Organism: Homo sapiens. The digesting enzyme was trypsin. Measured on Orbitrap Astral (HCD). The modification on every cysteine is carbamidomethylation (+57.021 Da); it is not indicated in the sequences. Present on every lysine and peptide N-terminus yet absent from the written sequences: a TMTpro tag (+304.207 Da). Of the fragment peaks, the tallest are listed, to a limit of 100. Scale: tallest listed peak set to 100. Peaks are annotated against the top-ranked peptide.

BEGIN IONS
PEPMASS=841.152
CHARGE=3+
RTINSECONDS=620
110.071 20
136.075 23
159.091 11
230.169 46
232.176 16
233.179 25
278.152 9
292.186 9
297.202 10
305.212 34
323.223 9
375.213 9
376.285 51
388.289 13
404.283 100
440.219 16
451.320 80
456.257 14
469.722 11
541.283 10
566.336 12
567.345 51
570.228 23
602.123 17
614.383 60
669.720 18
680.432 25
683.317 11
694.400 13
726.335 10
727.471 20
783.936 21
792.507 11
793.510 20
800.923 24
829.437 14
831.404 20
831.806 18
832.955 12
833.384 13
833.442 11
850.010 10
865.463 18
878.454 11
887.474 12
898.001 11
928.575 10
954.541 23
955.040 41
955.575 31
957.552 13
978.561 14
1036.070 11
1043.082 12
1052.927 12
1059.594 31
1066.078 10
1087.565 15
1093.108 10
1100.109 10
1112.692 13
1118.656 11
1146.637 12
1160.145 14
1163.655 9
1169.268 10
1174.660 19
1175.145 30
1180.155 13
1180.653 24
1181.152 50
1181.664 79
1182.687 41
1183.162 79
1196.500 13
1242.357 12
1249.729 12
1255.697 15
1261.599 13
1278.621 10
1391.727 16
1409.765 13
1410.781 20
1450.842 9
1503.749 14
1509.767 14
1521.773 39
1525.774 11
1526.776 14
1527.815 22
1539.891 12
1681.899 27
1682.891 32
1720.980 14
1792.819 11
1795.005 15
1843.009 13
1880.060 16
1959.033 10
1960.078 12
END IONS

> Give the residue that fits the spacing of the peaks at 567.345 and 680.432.
Difference 113.087, in line with leucine or isoleucine (L/I) (residue mass 113.084).

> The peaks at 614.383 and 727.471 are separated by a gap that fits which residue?
The gap comes to 113.088. The residue that fits is leucine or isoleucine (L/I), residue mass 113.084.

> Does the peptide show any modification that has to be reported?
No reportable modification.

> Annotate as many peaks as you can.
[(404.28, "b1"), (451.32, "y1"), (614.38, "y2"), (567.35, "b2"), (376.29, "a1"), (955.04, "b13²⁺ M+1"), (305.21, "whole tag"), (1682.89, "b11 M+1"), (1059.59, "y14²⁺"), (955.58, "y5"), (1681.90, "b11"), (680.43, "b3"), (570.23, "internal PGHYD"), (136.08, "immonium Y"), (954.54, "b13²⁺"), (783.94, "b10²⁺"), (793.51, "b4"), (727.47, "y3"), (110.07, "immonium H"), (1255.70, "y7"), (1795.01, "b12"), (1409.77, "y9"), (1112.69, "b6"), (832.96, "b11-NH3²⁺"), (1249.73, "b8-NH3"), (898.00, "b12²⁺"), (1118.66, "y6"), (683.32, "internal PGHYDI"), (1036.07, "b14²⁺")]

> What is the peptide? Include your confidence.
- VYLLYRPGHYDILYK | high

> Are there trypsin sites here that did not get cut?
No, none.

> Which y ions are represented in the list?
y1, y2, y3, y5, y6, y7, y9 and y14.